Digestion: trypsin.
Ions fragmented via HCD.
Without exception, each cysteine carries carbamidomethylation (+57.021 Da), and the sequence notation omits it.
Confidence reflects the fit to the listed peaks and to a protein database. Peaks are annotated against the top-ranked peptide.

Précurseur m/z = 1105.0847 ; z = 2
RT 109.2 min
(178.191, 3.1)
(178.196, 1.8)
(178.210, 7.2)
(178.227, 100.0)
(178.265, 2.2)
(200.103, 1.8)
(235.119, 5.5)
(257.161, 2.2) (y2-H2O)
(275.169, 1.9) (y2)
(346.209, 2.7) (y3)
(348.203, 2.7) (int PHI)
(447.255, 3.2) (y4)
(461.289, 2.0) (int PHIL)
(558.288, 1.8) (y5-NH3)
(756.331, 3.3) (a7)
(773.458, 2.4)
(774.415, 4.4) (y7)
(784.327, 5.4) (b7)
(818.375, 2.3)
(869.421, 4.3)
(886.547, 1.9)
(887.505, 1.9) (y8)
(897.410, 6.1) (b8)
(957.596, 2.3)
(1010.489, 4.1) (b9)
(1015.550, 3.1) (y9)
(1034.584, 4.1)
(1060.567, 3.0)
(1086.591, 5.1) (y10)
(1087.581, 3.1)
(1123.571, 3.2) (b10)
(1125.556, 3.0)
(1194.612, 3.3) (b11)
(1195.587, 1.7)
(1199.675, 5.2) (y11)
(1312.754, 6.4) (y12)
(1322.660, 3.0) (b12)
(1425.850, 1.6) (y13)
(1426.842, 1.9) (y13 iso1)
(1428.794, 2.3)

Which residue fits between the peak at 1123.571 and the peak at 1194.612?
Peak-to-peak difference 71.041; matches alanine (A), residue mass 71.037.

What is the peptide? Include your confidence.
FATDDPHILLAQIAQQTAQK
Estimated confidence: near certain

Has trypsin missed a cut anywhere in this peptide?
There are none.